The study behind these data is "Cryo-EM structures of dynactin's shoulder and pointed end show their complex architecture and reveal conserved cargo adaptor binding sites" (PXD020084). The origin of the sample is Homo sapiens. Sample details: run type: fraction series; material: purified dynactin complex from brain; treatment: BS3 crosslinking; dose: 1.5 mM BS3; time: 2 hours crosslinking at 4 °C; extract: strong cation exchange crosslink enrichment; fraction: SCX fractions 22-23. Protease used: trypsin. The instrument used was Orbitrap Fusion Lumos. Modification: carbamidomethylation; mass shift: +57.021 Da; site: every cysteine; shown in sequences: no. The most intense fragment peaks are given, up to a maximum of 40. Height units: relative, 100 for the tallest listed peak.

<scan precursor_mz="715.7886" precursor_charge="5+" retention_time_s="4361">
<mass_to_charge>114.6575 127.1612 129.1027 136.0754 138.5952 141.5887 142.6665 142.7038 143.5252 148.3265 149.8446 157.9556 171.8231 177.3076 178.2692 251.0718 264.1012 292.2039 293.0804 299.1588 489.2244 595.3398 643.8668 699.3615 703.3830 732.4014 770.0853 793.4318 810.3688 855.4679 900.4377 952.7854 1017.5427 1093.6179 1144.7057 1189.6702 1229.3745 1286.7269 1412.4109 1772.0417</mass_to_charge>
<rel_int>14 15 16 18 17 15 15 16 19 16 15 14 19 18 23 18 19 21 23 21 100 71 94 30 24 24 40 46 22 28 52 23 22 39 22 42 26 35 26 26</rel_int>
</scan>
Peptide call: SRMNPLGSGLALAISHASHFLQPPPHQSIIIER - tentative, 60%
Measured neutral mass: 3573.907 Da
Peak identities:
489.2244  b4
595.3398  y10++
643.8668  y11++
699.3615  b6
793.4318  y21+++
900.4377  b9
1189.6702  y10
1286.7269  y11